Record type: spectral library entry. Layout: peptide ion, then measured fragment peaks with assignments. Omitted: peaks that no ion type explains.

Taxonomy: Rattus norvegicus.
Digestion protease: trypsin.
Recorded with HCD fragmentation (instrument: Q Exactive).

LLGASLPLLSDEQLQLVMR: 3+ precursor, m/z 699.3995
-----
- 175.119 | 40 [y1]
- 183.149 | 28 [int(LP-CO)]
- 199.180 | 51 [a2]
- 203.066 | 10 [int(SD)]
- 211.144 | 32 [int(LP)]
- 216.098 | 14 [int(GAS)]
- 227.175 | 23 [b2]
- 242.149 | 18 [int(QL)]
- 245.076 | 11 [int(DE)]
- 284.197 | 15 [b3]
- 289.132 | 11 [y2-NH3]
- 306.158 | 46 [y2]
- 324.228 | 19 [int(LPL)]
- 329.181 | 10 [int(LGAS)]
- 332.108 | 9 [int(SDE)]
- 341.218 | 7 [int(QLV)]
- 355.233 | 10 [b4]
- 405.227 | 46 [y3]
- 424.253 | 16 [b5-H2O]
- 442.265 | 22 [b5]
- 460.165 | 9 [int(SDEQ)]
- 518.311 | 57 [y4]
- 526.286 | 21 [int(PLLSD)]
- 527.356 | 9 [a6]
- 537.339 | 19 [b6-H2O]
- 555.349 | 25 [b6]
- 629.346 | 13 [y5-NH3]
- 634.393 | 9 [b7-H2O]
- 646.369 | 100 [y5]
- 652.401 | 16 [b7]
- 655.329 | 11 [int(PLLSDE)]
- 747.477 | 15 [b8-H2O]
- 759.454 | 78 [y6]
- 765.487 | 16 [b8]
- 771.422 | 14 [y13++]
- 870.487 | 15 [y7-NH3]
- 887.513 | 50 [y7]
- 998.535 | 7 [y8-H2O]
- 1016.553 | 31 [y8]
- 1131.584 | 34 [y9]
- 1201.583 | 14 [y10-NH3]
- 1218.614 | 67 [y10]
- 1331.704 | 23 [y11]
- 1444.783 | 7 [y12]
- 1541.841 | 23 [y13]
-----
Estimated confidence: near certain, 99%